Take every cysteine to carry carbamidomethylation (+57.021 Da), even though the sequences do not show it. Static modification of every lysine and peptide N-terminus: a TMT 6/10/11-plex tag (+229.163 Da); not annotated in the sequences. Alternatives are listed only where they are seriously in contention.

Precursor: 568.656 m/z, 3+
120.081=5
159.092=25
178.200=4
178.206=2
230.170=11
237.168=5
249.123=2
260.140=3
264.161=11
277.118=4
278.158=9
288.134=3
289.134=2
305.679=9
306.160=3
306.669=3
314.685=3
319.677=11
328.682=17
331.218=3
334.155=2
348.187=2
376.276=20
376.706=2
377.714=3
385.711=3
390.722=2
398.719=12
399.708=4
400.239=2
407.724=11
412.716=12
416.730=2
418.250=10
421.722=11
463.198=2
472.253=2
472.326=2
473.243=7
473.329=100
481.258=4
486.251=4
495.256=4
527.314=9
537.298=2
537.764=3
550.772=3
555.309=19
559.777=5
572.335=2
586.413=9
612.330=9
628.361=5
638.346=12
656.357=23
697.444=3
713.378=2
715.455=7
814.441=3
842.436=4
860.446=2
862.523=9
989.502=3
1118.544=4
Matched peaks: y1 at 376.276; y2 at 473.329; y2++ at 237.168; y3 at 586.413; y4 at 715.455; y5 at 862.523; b1 at 331.218; b2 at 418.250; b3 at 555.309; b3++ at 278.158; b4 at 656.357; b4++ at 328.682; b5 at 842.436; b5++ at 421.722; b6 at 989.502; b6++ at 495.256; b7 at 1118.544; b7++ at 559.777; y4-H2O at 697.444; b2-H2O at 400.239; b3-H2O at 537.298; b4-H2O at 638.346; b4-H2O++ at 319.677; b5-H2O++ at 412.716; b6-H2O++ at 486.251; b7-H2O++ at 550.772; a3 at 527.314; a4 at 628.361; a5 at 814.441; internal-FE-CO at 249.123; internal-TW-CO at 260.140; internal-FE at 277.118; internal-TW at 288.134; internal-WF-CO at 306.160; internal-WF at 334.155; internal-WFE at 463.198; imm(F) at 120.081; imm(W) at 159.092; whole tag at 230.170
Putative peptide: TSHTWFEIPK
Conf.: confident, 99%
Modified residues: only the fixed ones; Calculated monoisotopic mass: 1702.9448 Da; Intensity explained: 78%; Bonds covered: 9 of 9; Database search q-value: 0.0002; Order not shown by the fragments: none

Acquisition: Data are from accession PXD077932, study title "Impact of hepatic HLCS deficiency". organism=Mus musculus. Recorded for this sample: run type: fraction series; material: liver; genotype: Hlcs floxed; time: 24 h fasted; tmt mix: eGFP-injected control and iCre-injected Hlcs liver knockout; fraction: 10. The peptides come from proteins digested with trypsin. Fragmentation was carried out by HCD, with Orbitrap Fusion Lumos as the instrument.